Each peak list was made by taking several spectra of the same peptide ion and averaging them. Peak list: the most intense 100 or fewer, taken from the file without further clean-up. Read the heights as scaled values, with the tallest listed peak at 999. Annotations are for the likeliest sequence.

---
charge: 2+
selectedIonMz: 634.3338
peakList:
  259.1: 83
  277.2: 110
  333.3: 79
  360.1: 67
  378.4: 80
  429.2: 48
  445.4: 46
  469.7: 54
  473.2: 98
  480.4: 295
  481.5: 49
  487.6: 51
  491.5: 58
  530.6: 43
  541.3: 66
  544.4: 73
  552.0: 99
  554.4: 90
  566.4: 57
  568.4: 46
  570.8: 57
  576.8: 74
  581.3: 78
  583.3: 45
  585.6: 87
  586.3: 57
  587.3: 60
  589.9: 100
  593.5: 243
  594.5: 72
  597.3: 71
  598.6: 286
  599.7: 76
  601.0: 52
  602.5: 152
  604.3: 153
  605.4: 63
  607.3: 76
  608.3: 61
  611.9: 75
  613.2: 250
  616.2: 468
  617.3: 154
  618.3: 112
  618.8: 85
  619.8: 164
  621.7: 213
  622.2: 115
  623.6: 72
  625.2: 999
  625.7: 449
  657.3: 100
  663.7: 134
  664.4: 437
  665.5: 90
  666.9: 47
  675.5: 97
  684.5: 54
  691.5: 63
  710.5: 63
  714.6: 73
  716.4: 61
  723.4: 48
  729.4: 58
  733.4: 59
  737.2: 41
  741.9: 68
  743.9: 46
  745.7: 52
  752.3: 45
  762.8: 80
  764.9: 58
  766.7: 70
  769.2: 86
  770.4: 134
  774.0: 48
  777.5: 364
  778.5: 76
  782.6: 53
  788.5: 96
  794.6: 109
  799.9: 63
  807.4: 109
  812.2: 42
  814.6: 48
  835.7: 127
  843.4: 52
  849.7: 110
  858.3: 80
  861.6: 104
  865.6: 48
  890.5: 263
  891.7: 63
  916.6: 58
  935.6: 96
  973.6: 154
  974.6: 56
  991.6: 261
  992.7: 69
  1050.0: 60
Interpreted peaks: 333.3 y3, 480.4 y4, 593.5 y5, 664.4 y6, 777.5 y7, 890.5 y8, 991.6 y9, 277.2 b2, 378.4 b3, 604.3 b5, 675.5 b6, 788.5 b7, 935.6 b8, 973.6 y9-H2O, 259.1 b2-H2O, 360.1 b3-H2O, 473.2 b4-H2O, 586.3 b5-H2O, 657.3 b6-H2O, 770.4 b7-H2O, 625.2 parent-H2O 2+, 481.5 y4 M+1, 594.5 y5 M+1, 605.4 b5 M+1, 665.5 y6 M+1, 778.5 y7 M+1, 992.7 y9 M+1
Match: M(ox)ETLLALFDAK
Confidence in the match: 0.99
PTMs: oxidation on M1 | Calculated monoisotopic mass: 1266.6530 Da | Matched intensity: 42% | Backbone bonds with an ion: 7 of 10 | From protein: Meiotically up-regulated gene 72 protein (mug72, Q9Y7P6) | Protein positions: 322-332

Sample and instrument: Source species: Schizosaccharomyces pombe. Fragmented by CID. Fragment m/z values are accurate only to about 0.5.